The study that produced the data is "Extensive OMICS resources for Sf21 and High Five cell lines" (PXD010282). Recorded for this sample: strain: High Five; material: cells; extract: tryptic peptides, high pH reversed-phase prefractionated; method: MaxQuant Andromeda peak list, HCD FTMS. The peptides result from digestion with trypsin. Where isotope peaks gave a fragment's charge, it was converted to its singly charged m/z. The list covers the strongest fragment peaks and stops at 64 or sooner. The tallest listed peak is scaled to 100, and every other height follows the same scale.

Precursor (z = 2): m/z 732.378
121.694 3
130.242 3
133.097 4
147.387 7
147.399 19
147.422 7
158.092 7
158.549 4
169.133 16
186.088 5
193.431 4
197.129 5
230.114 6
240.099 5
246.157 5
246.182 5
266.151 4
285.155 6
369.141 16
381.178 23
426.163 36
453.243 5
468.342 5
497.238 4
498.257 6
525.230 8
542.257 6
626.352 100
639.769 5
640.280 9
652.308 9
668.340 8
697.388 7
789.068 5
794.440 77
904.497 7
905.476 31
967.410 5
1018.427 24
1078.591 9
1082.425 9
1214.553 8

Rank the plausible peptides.
QEQGVQPAPPADVK
Conf.: 0.99

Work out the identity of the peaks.
158.092 → QG-CO internal
186.088 → QG internal
230.114 → a2
240.099 → b2-H2O
246.182 → y2
266.151 → PAP internal
285.155 → QGV internal
369.141 → b3-NH3
381.178 → PPAD internal
426.163 → b4-NH3
453.243 → y9-NH3(2+)
525.230 → b5-NH3
542.257 → b5
626.352 → y6
652.308 → b6-H2O
697.388 → y7
794.440 → y8
904.497 → y9-H2O
905.476 → y9-NH3
1078.591 → y11

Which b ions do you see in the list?
b5.

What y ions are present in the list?
y2, y6, y7, y8 and y11.

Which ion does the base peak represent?
The ion at m/z 626.352 is y6, corresponding to the last 6 residues (PPADVK), charge 1+.